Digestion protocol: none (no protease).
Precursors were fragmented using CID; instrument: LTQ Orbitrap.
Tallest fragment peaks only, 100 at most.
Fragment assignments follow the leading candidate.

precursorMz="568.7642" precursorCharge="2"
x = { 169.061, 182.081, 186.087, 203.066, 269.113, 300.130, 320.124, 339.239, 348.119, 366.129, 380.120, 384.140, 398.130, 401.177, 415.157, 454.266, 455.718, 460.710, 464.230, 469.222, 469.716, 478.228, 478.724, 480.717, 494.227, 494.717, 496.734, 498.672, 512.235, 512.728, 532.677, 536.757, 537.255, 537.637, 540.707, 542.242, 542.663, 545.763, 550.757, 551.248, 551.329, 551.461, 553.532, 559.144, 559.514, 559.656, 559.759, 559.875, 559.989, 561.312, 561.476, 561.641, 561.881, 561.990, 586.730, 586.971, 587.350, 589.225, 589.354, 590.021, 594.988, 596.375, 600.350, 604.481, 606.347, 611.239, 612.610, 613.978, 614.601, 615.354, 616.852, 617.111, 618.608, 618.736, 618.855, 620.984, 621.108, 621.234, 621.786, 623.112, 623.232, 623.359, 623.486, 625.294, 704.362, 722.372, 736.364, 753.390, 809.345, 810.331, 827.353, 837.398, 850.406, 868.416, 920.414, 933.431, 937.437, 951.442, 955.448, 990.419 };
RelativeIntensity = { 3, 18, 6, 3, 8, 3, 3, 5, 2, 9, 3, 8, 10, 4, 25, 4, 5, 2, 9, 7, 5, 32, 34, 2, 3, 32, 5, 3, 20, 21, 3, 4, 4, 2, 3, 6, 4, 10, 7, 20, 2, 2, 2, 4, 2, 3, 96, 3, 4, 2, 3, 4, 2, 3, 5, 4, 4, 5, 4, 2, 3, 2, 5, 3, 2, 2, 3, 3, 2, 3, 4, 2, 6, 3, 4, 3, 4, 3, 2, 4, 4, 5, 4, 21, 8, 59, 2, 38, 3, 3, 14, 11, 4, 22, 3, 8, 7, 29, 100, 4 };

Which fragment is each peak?
m/z 182.081: y1
m/z 269.113: y2
m/z 384.140: y3
m/z 512.235: y4
m/z 722.372: y6
m/z 837.398: y7
m/z 951.442: y8
m/z 186.087: b2
m/z 300.130: b3
m/z 415.157: b4
m/z 625.294: b6
m/z 753.390: b7
m/z 868.416: b8
m/z 955.448: b9
m/z 478.228: b9++
m/z 366.129: y3-H2O
m/z 494.227: y4-H2O
m/z 704.362: y6-H2O
m/z 933.431: y8-H2O
m/z 169.061: b2-NH3
m/z 398.130: b4-NH3
m/z 736.364: b7-NH3
m/z 850.406: b8-H2O
m/z 937.437: b9-H2O
m/z 469.222: b9-H2O++
m/z 469.716: b9-NH3++
m/z 559.759: p-H2O++
m/z 203.066: internal DS
m/z 339.239: internal PLK
m/z 454.266: internal DPLK

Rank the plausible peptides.
GQNDPLKDSY
Estimated probability: 99%

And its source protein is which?
Microtubule-associated protein 4 (MAP4, P27816), residues 167 to 176.

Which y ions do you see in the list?
y1, y2, y3, y4, y6, y7 and y8.